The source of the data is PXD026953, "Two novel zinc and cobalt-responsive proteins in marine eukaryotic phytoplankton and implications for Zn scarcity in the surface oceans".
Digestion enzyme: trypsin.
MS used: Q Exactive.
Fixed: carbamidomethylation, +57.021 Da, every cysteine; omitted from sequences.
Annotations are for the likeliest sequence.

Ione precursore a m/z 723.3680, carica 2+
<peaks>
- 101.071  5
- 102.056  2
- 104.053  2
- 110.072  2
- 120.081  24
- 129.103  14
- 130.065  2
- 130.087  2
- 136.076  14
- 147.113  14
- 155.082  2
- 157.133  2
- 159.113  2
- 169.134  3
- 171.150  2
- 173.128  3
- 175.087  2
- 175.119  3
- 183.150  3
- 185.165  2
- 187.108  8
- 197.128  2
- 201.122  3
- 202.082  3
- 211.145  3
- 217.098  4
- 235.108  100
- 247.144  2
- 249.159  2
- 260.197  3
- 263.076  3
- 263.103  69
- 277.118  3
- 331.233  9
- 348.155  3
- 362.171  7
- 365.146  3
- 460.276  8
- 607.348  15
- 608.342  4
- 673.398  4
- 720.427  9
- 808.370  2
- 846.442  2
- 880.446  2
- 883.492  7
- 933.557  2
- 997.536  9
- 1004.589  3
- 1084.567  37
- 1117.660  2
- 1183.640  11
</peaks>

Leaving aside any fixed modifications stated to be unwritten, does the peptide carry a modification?
Nope.

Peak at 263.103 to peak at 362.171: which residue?
The match is valine (V): gap 99.068, residue mass 99.068.

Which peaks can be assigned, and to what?
a2	235.108
b2	263.103
y9	1084.567
imm. F	120.081
y5	607.348
y1	147.113
imm. Y	136.076
y1-18	129.103
y10	1183.640
y3	331.233
y6	720.427
y8	997.536
internal VS	187.108
y4	460.276
y7	883.492
b3	362.171
y2	260.197
internal FE	277.118
internal SN	202.082
internal SNY	365.146
internal FEA	348.155
y1-17	130.087
imm. E	102.056
internal VS-28	159.113
internal FV	247.144

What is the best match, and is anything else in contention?
DFVSNYIFEALK (99%)

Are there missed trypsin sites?
None.

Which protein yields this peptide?
Argininosuccinate synthase (ASSY, B5YLI4, Thalassiosira pseudonana), residues 70 to 81.

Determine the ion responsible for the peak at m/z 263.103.
The annotation at m/z 263.103 is b2, which stands for the first 2 residues (DF), charge 1+.

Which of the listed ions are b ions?
b2 and b3.